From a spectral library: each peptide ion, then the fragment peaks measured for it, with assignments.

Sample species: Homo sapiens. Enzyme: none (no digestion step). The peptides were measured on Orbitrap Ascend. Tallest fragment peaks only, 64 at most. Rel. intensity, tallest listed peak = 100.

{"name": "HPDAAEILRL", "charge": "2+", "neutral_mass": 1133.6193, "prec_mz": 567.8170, "MZ": [110.071,120.081,129.102,132.102,136.062,136.076,152.057,157.134,159.092,185.093,187.108,188.071,197.128,199.180,205.097,213.087,231.099,234.135,235.119,241.082,242.150,243.134,249.160,258.109,259.093,284.124,300.156,326.209,329.150,332.136,354.164,371.229,391.197,401.288,414.216,433.740,442.747,475.735,511.274,514.373,532.268,534.255,535.286,549.810,559.263,607.355,643.414,672.402,714.450,735.416,743.363,762.413,785.490,787.436,805.412,834.483,875.506,883.490,900.516,949.509,997.568,1003.534,1116.616,1134.627], "int": [16,2,5,1,2,6,3,2,2,1,1,5,1,1,2,4,2,6,15,2,2,2,3,2,1,2,3,1,2,8,1,3,3,3,2,2,2,1,3,3,1,2,1,4,2,4,3,2,5,5,3,1,20,2,2,1,2,7,29,5,68,12,100,74], "label": ["immonium H","","","y1","","","","","","","","","","","","","","","b2","","","","","internal DAA","","internal PDA","","","","b3-H2O","","","","y3","","","","","","y4","","","","","","","y5","","y6","","","","y7","","","","","y8-NH3","y8","","y9","b9","","parent"]}
Reliability: 99%

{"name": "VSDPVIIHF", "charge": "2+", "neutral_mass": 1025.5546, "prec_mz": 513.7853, "MZ": [110.071,120.081,132.102,133.086,136.076,157.134,159.113,166.086,169.134,183.150,184.074,187.097,187.108,188.071,197.128,221.129,233.165,243.135,245.113,251.151,253.119,280.682,284.124,303.146,310.213,416.227,423.297,425.238,455.213,477.193,495.202,529.314,554.281,560.354,578.298,583.325,623.305,628.381,652.338,668.409,675.381,684.324,710.333,714.323,725.434,739.487,762.415,763.416,765.424,767.481,778.360,797.467,814.323,816.334,827.431,840.462,843.357,868.527,894.485,894.513,896.524,913.393,927.494,982.460], "int": [8,25,13,6,5,7,14,8,12,4,5,4,8,5,13,13,10,20,21,7,6,4,11,33,5,13,5,5,6,5,4,18,8,11,8,10,5,13,6,10,5,5,5,8,100,4,6,16,12,16,5,4,6,12,7,26,6,5,6,14,13,38,33,4], "label": ["immonium H","immonium F","","","","","a2","y1","internal PV-CO","","","","b2","","internal PV","","","","","internal IH","","","b3-H2O","y2","internal PVI","y3","internal PVII","internal DPVI","","","","y4","","internal PVIIH","","","","y5","","","","","","","y6","","","","","","","","","","","y7","","","","","","","y8",""]}
Reliability: 99%

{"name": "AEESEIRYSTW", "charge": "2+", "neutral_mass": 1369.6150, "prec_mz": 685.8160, "MZ": [110.072,112.050,120.081,129.102,136.062,136.076,152.057,155.082,159.092,173.092,182.082,188.070,201.087,201.124,205.097,217.134,221.085,225.043,245.129,306.145,312.050,330.061,330.130,341.018,352.162,355.071,409.180,429.089,430.087,431.705,480.739,481.711,562.284,571.291,590.258,621.265,629.793,712.342,718.356,719.053,724.345,780.337,809.248,815.390,825.429,847.396,861.405,865.396,881.427,954.470,1028.491,1041.497,1047.470,1065.487,1075.497,1090.974,1125.535,1138.530,1152.527,1164.010,1166.541,1170.542,1254.584,1272.610], "int": [7,24,18,5,24,12,25,13,9,32,7,41,27,6,17,14,10,5,7,16,7,11,7,8,19,9,6,14,7,6,6,7,6,7,12,9,6,16,7,7,9,6,6,8,36,8,25,6,8,25,10,54,10,23,56,7,40,8,10,8,27,64,17,100], "label": ["","","","","","immonium Y","","","immonium W","a2","","","b2","","y1","","","","","y2","","","b3","","","","","","","","","","","","","","","y5","","","","","","b7","y6","","","","","y7","","y8","b9-H2O","b9","","","","","y9-H2O","","b10","y9","",""]}
Reliability: 99%